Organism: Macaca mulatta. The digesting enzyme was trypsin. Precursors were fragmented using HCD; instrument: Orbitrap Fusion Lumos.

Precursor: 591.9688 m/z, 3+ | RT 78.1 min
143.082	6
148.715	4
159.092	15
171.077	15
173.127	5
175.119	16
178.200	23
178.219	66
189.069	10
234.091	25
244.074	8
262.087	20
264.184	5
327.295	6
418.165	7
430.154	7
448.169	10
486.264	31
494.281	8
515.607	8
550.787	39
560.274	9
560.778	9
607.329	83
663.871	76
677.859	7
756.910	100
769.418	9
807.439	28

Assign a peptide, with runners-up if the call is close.
C[Carbamidomethyl]TWLIEGQPNRIMR [99%]

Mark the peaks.
159.09 = W immonium | 175.12 = y1 | 234.09 = a2 | 244.07 = b2-H2O | 262.09 = b2 | 430.15 = b3-H2O | 448.17 = b3 | 486.26 = y8++ | 550.79 = y9++ | 607.33 = y10++ | 663.87 = y11++ | 756.91 = y12++ | 769.42 = y6-NH3 | 807.44 = y13++

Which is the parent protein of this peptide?
Attractin (ATRN, F6X837), residues 159 to 172.